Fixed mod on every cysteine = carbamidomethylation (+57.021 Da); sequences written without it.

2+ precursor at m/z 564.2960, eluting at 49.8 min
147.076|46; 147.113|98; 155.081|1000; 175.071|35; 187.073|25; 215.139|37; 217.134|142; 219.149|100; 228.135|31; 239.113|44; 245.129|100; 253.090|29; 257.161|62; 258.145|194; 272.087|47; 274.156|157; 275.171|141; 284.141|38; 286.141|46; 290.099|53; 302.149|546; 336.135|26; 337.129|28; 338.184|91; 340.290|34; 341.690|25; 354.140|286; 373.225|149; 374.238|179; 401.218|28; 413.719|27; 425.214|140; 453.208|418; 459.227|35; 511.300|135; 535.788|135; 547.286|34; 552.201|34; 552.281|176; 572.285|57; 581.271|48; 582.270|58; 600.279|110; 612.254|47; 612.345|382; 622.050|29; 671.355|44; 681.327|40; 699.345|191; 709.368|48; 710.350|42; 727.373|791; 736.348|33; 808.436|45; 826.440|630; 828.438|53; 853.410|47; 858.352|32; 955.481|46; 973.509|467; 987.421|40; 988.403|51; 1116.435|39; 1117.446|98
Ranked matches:
- GPFVDTHVQK (99%)
Modifications: none | Calculated mass: 1126.5771 Da | Mass error: +0.3 ppm | Intensity explained: 76% | Backbone bonds with an ion: 9 of 9 | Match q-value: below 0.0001 | Species: Bdellovibrio bacteriovorus | Stretches of unproven order: none
Peak labels:
  155.081 b2
  727.373 y6
  826.440 y7
  302.149 b3
  973.509 y8
  453.208 int(VDTH)
  612.345 y5
  354.140 int(DTH)
  258.145 y2-NH3
  374.238 y3
  274.156 a3
  373.225 a4
  217.134 int(PF-CO)
  275.171 y2
  535.788 y9²⁺
  511.300 y4
  245.129 int(PF)
  147.113 y1
  338.184 int(THV)
  257.161 y2-H2O
  709.368 y6-H2O
  808.436 y7-H2O
  239.113 int(TH)
  710.350 y6-NH3
  284.141 b3-H2O
  228.135 int(VQ)
  401.218 b4
  413.719 y7²⁺

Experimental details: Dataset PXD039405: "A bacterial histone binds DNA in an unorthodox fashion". Experimental condition: organism: Bdellovibrio bacteriovorus; material: cells; extract: whole cell extract; method: Q Exactive, HCD, 120 min gradient. Protease: trypsin. These are HCD spectra.